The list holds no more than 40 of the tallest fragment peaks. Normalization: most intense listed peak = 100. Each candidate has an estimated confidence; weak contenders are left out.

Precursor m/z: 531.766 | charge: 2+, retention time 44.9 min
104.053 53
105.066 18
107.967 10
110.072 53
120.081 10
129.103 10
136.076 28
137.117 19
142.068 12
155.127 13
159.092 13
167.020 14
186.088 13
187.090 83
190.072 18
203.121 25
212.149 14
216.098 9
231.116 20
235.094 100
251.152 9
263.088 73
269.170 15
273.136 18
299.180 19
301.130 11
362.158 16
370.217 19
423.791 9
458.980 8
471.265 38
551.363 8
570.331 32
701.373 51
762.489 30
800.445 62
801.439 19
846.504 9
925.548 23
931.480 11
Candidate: MMVMVTASGK(+8) - very strong
Modifications: a heavy SILAC label on K10
Elemental formula: C37[13C]6H79N9[15N]2O13S3
Calculated monoisotopic mass: 1061.5163 Da
Explained intensity: 56%
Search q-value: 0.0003
Neutral mass: 1061.517 Da
Fragment assignments:
104.05  immonium M
137.12  y1-H2O
155.13  y1
203.12  internal-MV-CO
212.15  y2
216.10  internal-ASG
231.12  internal-MV
235.09  a2
263.09  b2
299.18  y3
362.16  b3
370.22  y4
471.27  y5
570.33  y6
701.37  y7
800.45  y8
931.48  y9

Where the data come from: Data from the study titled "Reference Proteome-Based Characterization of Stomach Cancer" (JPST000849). Organism(s): Homo sapiens. Sample details: strain: SNU-1; material: cells; health: stomach cancer; fraction: fraction 7. The sample was digested using trypsin. Instrument = Q Exactive; fragmentation = HCD.